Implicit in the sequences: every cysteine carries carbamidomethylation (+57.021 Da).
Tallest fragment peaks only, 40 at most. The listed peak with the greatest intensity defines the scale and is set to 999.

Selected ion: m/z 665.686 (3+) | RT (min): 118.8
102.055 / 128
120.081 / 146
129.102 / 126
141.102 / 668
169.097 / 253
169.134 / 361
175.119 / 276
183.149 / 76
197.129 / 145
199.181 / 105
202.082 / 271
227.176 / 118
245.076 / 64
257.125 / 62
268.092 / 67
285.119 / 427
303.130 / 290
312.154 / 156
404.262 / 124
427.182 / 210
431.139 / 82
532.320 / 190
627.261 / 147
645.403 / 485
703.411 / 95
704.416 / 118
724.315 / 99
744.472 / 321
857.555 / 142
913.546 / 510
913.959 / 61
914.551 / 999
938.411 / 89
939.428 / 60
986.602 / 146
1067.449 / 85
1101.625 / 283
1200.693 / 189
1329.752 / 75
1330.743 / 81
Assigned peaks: {"immonium E": 102.055, "a2": 141.102, "b2": 169.097, "y1": 175.119, "int. PVD": 312.154, "y3": 404.262, "int. PVDD": 427.182, "int. DDAE": 431.139, "y4": 532.320, "int. PVDDAE": 627.261, "y5": 645.403, "y6": 744.472, "y7": 857.555, "y8": 986.602, "y9": 1101.625, "y10": 1200.693}
Peptide: APPVDDAEVDELVLQTKR
Confidence: almost certain
Elemental formula: C86H143N23O31 | Protein match: Tyrosine-protein kinase BAZ1B (BAZ1B, Q9UIG0) | Location: 1319-1336 | Species: Homo sapiens | Order taken from the database: A1-P2, P3-E8, T16-K17

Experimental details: The sample comes from Homo sapiens. Recorded for this sample: strain: primary human umbilical vein endothelial cells (HUVEC); material: cells; extract: nuclear protein fraction; treatment: untreated control; method: Q Exactive, data-dependent label-free. Proteolytic enzyme: trypsin. Which fragmentation method? HCD.